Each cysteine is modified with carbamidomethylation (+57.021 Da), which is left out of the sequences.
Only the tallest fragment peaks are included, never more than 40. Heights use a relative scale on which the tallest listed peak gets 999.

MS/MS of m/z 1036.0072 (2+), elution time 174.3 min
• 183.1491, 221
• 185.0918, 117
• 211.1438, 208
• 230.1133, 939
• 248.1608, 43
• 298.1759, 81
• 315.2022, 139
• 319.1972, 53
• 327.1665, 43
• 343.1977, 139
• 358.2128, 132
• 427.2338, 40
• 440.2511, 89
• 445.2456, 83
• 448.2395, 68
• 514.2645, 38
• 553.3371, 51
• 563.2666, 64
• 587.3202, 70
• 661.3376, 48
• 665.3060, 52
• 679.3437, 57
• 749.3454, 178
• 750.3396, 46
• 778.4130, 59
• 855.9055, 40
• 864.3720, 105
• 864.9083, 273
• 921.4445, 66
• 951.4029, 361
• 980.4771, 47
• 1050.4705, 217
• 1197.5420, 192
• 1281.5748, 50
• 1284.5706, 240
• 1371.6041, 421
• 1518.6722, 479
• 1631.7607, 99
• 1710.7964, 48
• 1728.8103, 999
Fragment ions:
m/z 1728.8103: y_15
m/z 230.1133: b_3
m/z 1518.6722: y_13
m/z 1371.6041: y_12
m/z 951.4029: y_8
m/z 864.9083: y_15^2+
m/z 1284.5706: y_11
m/z 183.1491: LP-28 internal
m/z 1050.4705: y_9
m/z 211.1438: LP internal
m/z 1197.5420: y_10
m/z 749.3454: y_6
m/z 315.2022: a_4
m/z 343.1977: b_4
m/z 358.2128: PIF internal
m/z 864.3720: y_7
m/z 1631.7607: y_14
m/z 440.2511: b_5
m/z 445.2456: PIFS internal
m/z 448.2395: y_4
m/z 921.4445: y_16^2+
m/z 563.2666: y_5
m/z 679.3437: PIFSSF internal
m/z 319.1972: y_3
m/z 553.3371: b_6
m/z 1710.7964: y_15-18
m/z 248.1608: y_2
m/z 855.9055: y_15-18^2+
Top candidate: SAALPIFSSFVSN[Deamidated]WDEATK [near certain]
Modified residues: deamidation on N13; Formula: C95H139N21O31; Monoisotopic mass: 2069.9946 Da; Organism: Homo sapiens; Precursor neutral mass: 2070.000 Da

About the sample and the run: Species of origin: Homo sapiens. The sample: run type: fraction series; material: cell lysate tryptic digest; method: 2D SCX-RP UHPLC-MS/MS, long gradients; fraction: SCX 20 mM salt step. Digestion protease: trypsin. Note that fragmentation was by HCD.